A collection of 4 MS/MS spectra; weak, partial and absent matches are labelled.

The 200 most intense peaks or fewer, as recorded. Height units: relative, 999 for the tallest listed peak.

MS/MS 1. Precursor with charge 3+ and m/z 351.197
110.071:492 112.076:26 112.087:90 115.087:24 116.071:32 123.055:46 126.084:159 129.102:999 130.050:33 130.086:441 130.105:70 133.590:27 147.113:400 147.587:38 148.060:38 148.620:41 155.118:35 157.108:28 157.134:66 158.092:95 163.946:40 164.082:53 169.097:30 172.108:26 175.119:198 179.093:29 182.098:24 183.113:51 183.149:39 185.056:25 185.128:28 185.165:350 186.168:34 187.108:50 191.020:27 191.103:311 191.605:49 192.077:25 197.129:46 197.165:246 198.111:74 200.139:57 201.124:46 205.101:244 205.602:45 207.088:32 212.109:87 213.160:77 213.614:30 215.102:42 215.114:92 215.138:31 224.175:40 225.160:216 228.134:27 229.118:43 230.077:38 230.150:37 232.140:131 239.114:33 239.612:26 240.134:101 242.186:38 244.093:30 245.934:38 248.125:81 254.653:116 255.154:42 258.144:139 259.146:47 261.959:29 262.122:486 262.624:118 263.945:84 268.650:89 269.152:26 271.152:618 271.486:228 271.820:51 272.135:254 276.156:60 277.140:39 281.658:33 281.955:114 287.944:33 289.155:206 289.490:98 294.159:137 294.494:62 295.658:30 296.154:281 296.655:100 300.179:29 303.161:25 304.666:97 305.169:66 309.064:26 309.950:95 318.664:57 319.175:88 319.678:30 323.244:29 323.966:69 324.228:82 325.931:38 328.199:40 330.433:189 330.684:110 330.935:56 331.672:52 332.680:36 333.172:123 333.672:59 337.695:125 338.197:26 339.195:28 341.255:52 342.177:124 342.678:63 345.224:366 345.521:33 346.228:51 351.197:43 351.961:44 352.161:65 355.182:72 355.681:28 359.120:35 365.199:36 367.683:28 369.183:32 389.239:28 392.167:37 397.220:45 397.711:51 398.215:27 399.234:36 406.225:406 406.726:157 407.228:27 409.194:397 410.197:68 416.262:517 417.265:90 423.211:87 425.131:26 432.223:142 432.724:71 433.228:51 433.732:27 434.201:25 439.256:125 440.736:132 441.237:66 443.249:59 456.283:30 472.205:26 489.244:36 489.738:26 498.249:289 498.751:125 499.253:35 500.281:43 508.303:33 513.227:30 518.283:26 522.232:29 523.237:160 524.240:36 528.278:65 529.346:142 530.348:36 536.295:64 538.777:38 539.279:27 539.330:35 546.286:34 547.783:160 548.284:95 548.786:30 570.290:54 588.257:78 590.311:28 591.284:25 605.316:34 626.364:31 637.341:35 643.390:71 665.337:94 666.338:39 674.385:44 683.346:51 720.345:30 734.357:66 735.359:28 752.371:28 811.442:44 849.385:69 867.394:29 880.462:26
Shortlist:
1. RN[Deamidated]HNLALGR	98%
Mods: deamidation on N2 | Elemental formula: C43H74N18O13 | Theoretical neutral mass: 1050.5683 Da
Matched peaks:
- y1, 175.119
- y2, 232.140
- y3, 345.224
- y4, 416.262
- y5, 529.346
- y6, 643.390
- b2, 272.135
- b3, 409.194
- b3++, 205.101
- b4, 523.237
- b4++, 262.122
- b5++, 318.664
- y1-H2O, 157.108
- y1-NH3, 158.092
- y2-NH3, 215.114
- y3-NH3, 328.199
- y4-NH3, 399.234
- y6-NH3, 626.364
- b3-NH3, 392.167
- p-NH3+++, 345.521
- p+++, 351.197
- imm. H, 110.071
- imm. R-NH3, 112.087
- b3++ 13C, 205.602
- b4++ 13C, 262.624
- y3 13C, 346.228
- b3 13C, 410.197
- y4 13C, 417.265
- b4 13C, 524.240
- y5 13C, 530.348

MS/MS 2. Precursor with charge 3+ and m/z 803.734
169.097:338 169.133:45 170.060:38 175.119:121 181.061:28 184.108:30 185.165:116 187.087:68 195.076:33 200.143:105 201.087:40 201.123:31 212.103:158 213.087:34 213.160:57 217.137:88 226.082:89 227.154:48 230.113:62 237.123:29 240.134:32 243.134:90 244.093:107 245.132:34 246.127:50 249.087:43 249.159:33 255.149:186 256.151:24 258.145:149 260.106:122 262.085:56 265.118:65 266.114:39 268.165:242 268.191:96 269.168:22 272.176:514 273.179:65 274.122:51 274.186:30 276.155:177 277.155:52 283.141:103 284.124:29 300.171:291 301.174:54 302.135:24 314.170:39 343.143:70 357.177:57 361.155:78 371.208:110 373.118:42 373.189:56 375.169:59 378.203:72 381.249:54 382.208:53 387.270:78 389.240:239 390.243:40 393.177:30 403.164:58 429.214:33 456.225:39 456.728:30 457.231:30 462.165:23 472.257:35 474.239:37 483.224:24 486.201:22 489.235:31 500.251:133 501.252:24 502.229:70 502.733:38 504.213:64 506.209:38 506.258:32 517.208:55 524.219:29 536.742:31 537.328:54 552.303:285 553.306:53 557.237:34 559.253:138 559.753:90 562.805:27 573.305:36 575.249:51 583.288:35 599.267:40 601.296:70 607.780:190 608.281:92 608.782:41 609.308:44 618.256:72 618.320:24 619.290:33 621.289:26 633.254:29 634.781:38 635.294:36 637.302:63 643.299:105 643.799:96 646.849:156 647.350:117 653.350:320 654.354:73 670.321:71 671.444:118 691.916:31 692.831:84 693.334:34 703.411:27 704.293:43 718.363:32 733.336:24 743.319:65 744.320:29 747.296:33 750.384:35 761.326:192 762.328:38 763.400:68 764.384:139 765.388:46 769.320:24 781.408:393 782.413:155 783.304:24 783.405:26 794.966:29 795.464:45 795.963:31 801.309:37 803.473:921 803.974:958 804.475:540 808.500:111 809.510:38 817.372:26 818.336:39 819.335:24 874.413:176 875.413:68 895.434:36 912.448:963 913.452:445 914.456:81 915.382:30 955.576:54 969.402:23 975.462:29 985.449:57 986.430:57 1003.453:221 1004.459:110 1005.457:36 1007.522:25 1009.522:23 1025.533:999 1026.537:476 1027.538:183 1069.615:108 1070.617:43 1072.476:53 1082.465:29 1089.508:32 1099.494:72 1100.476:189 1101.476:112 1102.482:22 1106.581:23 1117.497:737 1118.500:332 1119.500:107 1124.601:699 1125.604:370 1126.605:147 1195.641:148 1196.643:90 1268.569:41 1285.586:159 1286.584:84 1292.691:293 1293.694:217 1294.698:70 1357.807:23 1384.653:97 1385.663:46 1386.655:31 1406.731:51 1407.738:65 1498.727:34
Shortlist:
1. WLAETC[Carbamidomethyl]LENPAVIMQTYLEK	99%
Mods: carbamidomethylation on C6 | Elemental formula: C108H169N25O33S2 | Theoretical neutral mass: 2408.1756 Da
Matched peaks:
- y2, 276.155
- y3, 389.240
- y4, 552.303
- y5, 653.350
- y6, 781.408
- y7, 912.448
- y8, 1025.533
- y9, 1124.601
- y9++, 562.805
- y10, 1195.641
- y11, 1292.691
- y11++, 646.849
- y12, 1406.731
- b2, 300.171
- b3, 371.208
- b4, 500.251
- b5, 601.296
- b6, 761.326
- b7, 874.413
- b8, 1003.453
- b9, 1117.497
- b11, 1285.586
- b12, 1384.653
- y2-H2O, 258.145
- y6-H2O, 763.400
- y6-NH3, 764.384
- y8-H2O, 1007.522
- y9-H2O, 1106.581
- b5-H2O, 583.288
- b6-H2O, 743.319
- b8-H2O, 985.449
- b9-H2O, 1099.494
- b9-NH3, 1100.476
- b11-NH3, 1268.569
- a2, 272.176
- a4, 472.257
- a5, 573.305
- a6, 733.336
- a8, 975.462
- a9, 1089.508
- internal-PA, 169.097
- internal-NP-CO, 184.108
- internal-VI-CO, 185.165
- internal-AE, 201.087
- internal-NP, 212.103
- internal-VI, 213.160
- internal-IM-CO, 217.137
- internal-EN-H2O, 226.082
- internal-QT, 230.113
- internal-TY-CO, 237.123
- internal-LE, 243.134
- internal-EN, 244.093
- internal-IM, 245.132
- internal-C[Carbamidomethyl]L-CO, 246.127
- internal-YL-CO, 249.159
- internal-MQ, 260.106
- internal-TC[Carbamidomethyl], 262.085
- internal-TY, 265.118
- internal-PAV, 268.165
- internal-C[Carbamidomethyl]L, 274.122
- internal-YL, 277.155
- internal-NPA, 283.141
- internal-AET-H2O, 284.124
- internal-AET, 302.135
- internal-LAE, 314.170
- internal-MQT-H2O, 343.143
- internal-LEN, 357.177
- internal-MQT, 361.155
- internal-IMQ, 373.189
- internal-TC[Carbamidomethyl]L, 375.169
- internal-TYL, 378.203
- internal-PAVI, 381.249
- internal-NPAV, 382.208
- internal-QTY, 393.177
- internal-C[Carbamidomethyl]LE, 403.164
- internal-AETC[Carbamidomethyl], 462.165
- internal-IMQT, 474.239
- internal-ETC[Carbamidomethyl]L, 504.213
- internal-QTYL, 506.258
- internal-C[Carbamidomethyl]LEN, 517.208
- internal-MQTY, 524.219
- internal-PAV 13C, 269.168
- a2 13C, 273.179
- b2 13C, 301.174
- y3 13C, 390.243
- b4 13C, 501.252
- y4 13C, 553.306
- y11++ 13C, 647.350
- y5 13C, 654.354
- b6-H2O 13C, 744.320
- b6 13C, 762.328
- y6-NH3 13C, 765.388
- y6 13C, 782.413
- b7 13C, 875.413
- y7 13C, 913.452
- y7 13C2, 914.456
- b8 13C, 1004.459
- b8 13C2, 1005.457
- y8 13C, 1026.537
- y8 13C2, 1027.538
- b9-NH3 13C, 1101.476
- b9-NH3 13C2, 1102.482
- b9 13C, 1118.500
- b9 13C2, 1119.500
- y9 13C, 1125.604
- y9 13C2, 1126.605
- y10 13C, 1196.643
- b11 13C, 1286.584
- y11 13C, 1293.694
- y11 13C2, 1294.698
- b12 13C, 1385.663
- b12 13C2, 1386.655
- y12 13C, 1407.738

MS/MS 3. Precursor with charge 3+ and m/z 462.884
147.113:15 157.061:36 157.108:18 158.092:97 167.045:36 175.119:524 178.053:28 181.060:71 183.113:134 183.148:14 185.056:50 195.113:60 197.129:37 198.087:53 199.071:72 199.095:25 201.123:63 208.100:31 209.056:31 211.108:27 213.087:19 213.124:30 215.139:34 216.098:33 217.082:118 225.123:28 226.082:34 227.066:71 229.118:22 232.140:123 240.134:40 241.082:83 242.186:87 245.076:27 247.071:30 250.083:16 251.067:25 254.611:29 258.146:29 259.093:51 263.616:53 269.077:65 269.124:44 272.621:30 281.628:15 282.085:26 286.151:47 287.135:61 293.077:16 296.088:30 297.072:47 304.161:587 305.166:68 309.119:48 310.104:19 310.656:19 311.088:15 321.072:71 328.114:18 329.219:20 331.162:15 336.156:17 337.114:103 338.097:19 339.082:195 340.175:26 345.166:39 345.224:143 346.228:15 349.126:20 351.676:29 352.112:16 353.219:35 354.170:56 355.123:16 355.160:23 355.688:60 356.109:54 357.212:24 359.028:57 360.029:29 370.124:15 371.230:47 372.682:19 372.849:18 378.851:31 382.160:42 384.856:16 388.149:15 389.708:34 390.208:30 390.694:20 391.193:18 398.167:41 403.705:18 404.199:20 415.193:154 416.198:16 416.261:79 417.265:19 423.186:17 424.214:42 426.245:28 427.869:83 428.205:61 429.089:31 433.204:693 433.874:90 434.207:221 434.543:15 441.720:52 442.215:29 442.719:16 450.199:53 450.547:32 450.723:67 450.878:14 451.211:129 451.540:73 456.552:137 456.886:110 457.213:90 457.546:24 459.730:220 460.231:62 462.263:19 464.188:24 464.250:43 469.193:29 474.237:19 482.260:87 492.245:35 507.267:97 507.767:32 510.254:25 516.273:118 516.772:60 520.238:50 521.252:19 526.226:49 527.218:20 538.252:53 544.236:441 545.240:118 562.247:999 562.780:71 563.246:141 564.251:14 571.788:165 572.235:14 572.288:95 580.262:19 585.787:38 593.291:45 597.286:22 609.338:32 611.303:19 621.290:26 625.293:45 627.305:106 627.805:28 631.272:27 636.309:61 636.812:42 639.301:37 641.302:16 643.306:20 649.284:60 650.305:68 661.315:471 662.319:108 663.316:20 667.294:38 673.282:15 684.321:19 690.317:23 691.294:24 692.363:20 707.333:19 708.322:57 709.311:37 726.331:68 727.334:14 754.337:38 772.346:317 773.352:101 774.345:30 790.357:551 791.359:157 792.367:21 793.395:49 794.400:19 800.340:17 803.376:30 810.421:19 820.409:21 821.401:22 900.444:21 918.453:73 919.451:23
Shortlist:
1. N[Ammonia-loss]EELKEVEEER	70%
Matched peaks:
- y1, 175.119
- y2, 304.161
- y3, 433.204
- y4, 562.247
- y4++, 281.628
- y5, 661.315
- y5++, 331.162
- y6, 790.357
- y7, 918.453
- y7++, 459.730
- y8++, 516.273
- b2, 227.066
- b3, 356.109
- b4, 469.193
- b5, 597.286
- b6, 726.331
- y1-H2O, 157.108
- y1-NH3, 158.092
- y2-H2O, 286.151
- y2-NH3, 287.135
- y3-H2O, 415.193
- y3-H2O++, 208.100
- y4-H2O, 544.236
- y4-H2O++, 272.621
- y5-H2O, 643.306
- y6-H2O, 772.346
- y7-H2O, 900.444
- y7-H2O++, 450.723
- y8-H2O++, 507.267
- y9-H2O++, 571.788
- y10-H2O++, 636.309
- b2-H2O, 209.056
- b3-H2O, 338.097
- b3-NH3, 339.082
- b5-NH3, 580.262
- b6-H2O, 708.322
- b6-NH3++, 355.160
- b7-H2O++, 404.199
- a2, 199.071
- a3, 328.114
- p-NH3+++, 457.213
- internal-EV-CO, 201.123
- internal-EV-H2O, 211.108
- internal-EV, 229.118
- internal-KE-H2O, 240.134
- internal-EE-H2O, 241.082
- internal-LK, 242.186
- internal-KE, 258.146
- internal-EE, 259.093
- internal-ELK-H2O, 353.219
- internal-KEV, 357.212
- internal-ELK, 371.230
- y2 13C, 305.166
- y3-H2O 13C, 416.198
- y3 13C, 434.207
- p-NH3+++ 13C, 457.546
- y7++ 13C, 460.231
- y8-H2O++ 13C, 507.767
- y8++ 13C, 516.772
- y4-H2O 13C, 545.240
- y4 13C, 563.246
- y4 13C2, 564.251
- y9-H2O++ 13C, 572.288
- y10-H2O++ 13C, 636.812
- y5 13C, 662.319
- b6 13C, 727.334
- y6-H2O 13C, 773.352
- y6 13C, 791.359
- y6 13C2, 792.367
- y7 13C, 919.451

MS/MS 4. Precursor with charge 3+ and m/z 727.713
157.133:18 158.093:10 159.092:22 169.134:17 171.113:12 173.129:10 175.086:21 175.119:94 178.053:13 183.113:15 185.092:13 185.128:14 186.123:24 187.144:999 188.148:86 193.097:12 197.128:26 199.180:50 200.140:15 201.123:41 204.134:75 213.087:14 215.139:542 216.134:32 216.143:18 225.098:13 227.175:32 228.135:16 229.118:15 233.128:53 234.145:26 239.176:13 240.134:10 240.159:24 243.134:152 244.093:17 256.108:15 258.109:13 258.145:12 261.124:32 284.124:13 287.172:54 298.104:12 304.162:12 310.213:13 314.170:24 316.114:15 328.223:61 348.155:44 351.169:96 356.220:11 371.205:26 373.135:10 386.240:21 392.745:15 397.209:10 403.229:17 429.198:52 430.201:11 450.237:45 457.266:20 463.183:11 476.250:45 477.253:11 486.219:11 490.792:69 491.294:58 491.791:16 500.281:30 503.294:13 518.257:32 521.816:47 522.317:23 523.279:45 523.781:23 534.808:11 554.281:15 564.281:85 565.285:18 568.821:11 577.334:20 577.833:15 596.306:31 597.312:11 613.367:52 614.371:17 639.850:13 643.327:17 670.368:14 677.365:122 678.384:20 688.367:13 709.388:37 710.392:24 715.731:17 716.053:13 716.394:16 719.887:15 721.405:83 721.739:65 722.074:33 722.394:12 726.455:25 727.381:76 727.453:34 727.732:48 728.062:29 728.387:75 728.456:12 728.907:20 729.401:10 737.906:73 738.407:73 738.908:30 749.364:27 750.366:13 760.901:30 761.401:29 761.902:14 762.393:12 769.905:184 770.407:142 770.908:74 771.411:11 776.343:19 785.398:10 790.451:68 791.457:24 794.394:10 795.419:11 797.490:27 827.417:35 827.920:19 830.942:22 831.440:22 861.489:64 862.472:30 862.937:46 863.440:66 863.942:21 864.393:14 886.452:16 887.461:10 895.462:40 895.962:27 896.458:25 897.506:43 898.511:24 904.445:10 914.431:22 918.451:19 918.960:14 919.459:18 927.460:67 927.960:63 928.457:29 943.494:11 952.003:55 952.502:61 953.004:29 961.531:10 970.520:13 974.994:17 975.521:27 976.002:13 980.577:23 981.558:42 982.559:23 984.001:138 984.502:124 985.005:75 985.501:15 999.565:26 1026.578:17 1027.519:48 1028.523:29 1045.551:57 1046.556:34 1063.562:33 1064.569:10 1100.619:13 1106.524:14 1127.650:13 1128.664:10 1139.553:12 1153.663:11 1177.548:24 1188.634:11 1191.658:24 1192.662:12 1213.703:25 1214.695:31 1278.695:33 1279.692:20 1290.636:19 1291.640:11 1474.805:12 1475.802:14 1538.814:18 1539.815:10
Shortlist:
1. TLLEADPYSKW[Oxidation]AILNVM[Oxidation]GK	90%
Mods: oxidation on W11 and oxidation on M17 | Elemental formula: C99H157N23O30S | Theoretical neutral mass: 2180.1187 Da
Matched peaks:
- y2, 204.134
- y3, 351.169
- y4, 450.237
- y5, 564.281
- y6, 677.365
- y7, 790.451
- y8, 861.489
- y9, 1063.562
- y10, 1191.658
- y11, 1278.695
- y11++, 639.850
- y13, 1538.814
- y13++, 769.905
- y14++, 827.417
- y15++, 862.937
- y16++, 927.460
- y17++, 984.001
- b2, 215.139
- b3, 328.223
- b4, 457.266
- b6, 643.327
- y2-H2O, 186.123
- y3-CH4SO, 287.172
- y4-CH4SO, 386.240
- y5-CH4SO, 500.281
- y6-CH4SO, 613.367
- y7-CH4SO, 726.455
- y8-CH4SO, 797.490
- y9-CH4SO, 999.565
- y10-CH4SO, 1127.650
- y11-CH4SO, 1214.695
- y13-CH4SO, 1474.805
- y13-CH4SO++, 737.906
- y13-H2O++, 760.901
- y14-CH4SO++, 795.419
- y15-CH4SO++, 830.942
- y16-CH4SO++, 895.462
- y16-H2O++, 918.451
- y17-CH4SO++, 952.003
- y17-H2O++, 974.994
- b2-H2O, 197.128
- b3-H2O, 310.213
- a2, 187.144
- internal-AI-CO, 157.133
- internal-DP-CO, 185.092
- internal-AI, 185.128
- internal-LL-CO, 199.180
- internal-LN-CO, 200.140
- internal-DP, 213.087
- internal-SK, 216.134
- internal-LL, 227.175
- internal-LN, 228.135
- internal-PY-CO, 233.128
- internal-LE, 243.134
- internal-PY, 261.124
- internal-ADP, 284.124
- internal-EAD-H2O, 298.104
- internal-LEA, 314.170
- internal-EAD, 316.114
- internal-PYS, 348.155
- internal-LLE, 356.220
- internal-LEAD, 429.198
- internal-DPYS, 463.183
- internal-PYSK, 476.250
- internal-PYSKW[Oxidation]A, 749.364
- imm. W, 159.092
- a2 13C, 188.148
- b2 13C, 216.143
- internal-LEAD 13C, 430.201
- internal-PYSK 13C, 477.253
- y5 13C, 565.285
- y6-CH4SO 13C, 614.371
- y13-CH4SO++ 13C, 738.407
- y13-CH4SO++ 13C2, 738.908
- internal-PYSKW[Oxidation]A 13C, 750.366
- y13-H2O++ 13C, 761.401
- y13-H2O++ 13C2, 761.902
- y13++ 13C, 770.407
- y13++ 13C2, 770.908
- y13++ 13C3, 771.411
- y7 13C, 791.457
- y14++ 13C, 827.920
- y15-CH4SO++ 13C, 831.440
- y15++ 13C, 863.440
- y15++ 13C2, 863.942
- y16-CH4SO++ 13C, 895.962
- y16-CH4SO++ 13C2, 896.458
- y16-H2O++ 13C, 918.960
- y16-H2O++ 13C2, 919.459
- y16++ 13C, 927.960
- y16++ 13C2, 928.457
- y17-CH4SO++ 13C, 952.502
- y17-CH4SO++ 13C2, 953.004
- y17++ 13C, 984.502
- y17++ 13C2, 985.005
- y17++ 13C3, 985.501
- y9 13C, 1064.569
- y10 13C, 1192.662
- y11 13C, 1279.692
- y13-CH4SO 13C, 1475.802
- y13 13C, 1539.815

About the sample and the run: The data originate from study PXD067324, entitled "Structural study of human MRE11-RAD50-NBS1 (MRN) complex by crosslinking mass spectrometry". In terms of species, the sample is from Homo sapiens. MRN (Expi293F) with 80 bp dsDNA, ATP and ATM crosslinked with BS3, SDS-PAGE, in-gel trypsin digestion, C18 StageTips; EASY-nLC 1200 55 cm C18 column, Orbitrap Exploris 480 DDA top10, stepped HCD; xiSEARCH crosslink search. Digestion: trypsin. These spectra were measured on Orbitrap Exploris 480. Charge deconvolution was applied to those fragments whose charge was readable.